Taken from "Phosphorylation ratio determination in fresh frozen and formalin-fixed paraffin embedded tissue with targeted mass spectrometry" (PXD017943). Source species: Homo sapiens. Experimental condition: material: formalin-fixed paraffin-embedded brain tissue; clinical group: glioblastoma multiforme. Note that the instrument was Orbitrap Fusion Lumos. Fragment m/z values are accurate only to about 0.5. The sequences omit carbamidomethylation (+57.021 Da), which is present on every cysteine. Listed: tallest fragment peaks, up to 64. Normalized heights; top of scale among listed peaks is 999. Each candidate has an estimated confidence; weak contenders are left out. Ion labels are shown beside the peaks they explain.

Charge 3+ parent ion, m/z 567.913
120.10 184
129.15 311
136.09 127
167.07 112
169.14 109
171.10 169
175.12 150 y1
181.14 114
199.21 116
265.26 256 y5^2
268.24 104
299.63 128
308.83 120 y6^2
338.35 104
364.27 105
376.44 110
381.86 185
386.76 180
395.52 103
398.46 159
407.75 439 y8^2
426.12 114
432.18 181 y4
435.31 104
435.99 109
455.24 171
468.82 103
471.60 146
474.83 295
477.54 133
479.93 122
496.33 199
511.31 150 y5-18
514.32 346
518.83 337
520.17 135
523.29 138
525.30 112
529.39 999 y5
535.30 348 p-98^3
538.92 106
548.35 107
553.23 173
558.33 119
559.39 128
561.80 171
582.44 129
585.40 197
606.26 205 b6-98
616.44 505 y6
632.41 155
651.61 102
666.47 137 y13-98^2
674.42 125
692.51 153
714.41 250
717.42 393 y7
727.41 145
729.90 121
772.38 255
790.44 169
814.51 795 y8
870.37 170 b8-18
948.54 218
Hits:
#1 SGKS[Phospho]PS[Phospho]PSPTSPGSLR, probability 65%
#2 S[Phospho]GKSPS[Phospho]PSPTSPGSLR, probability 10%
#3 S[Phospho]GKS[Phospho]PSPSPTSPGSLR, probability 10%
#4 SGKS[Phospho]PSPS[Phospho]PTSPGSLR, probability 10%
From protein: Serine/threonine-protein kinase DCLK1 (DCLK1, O15075) | Precursor neutral mass: 1700.717 Da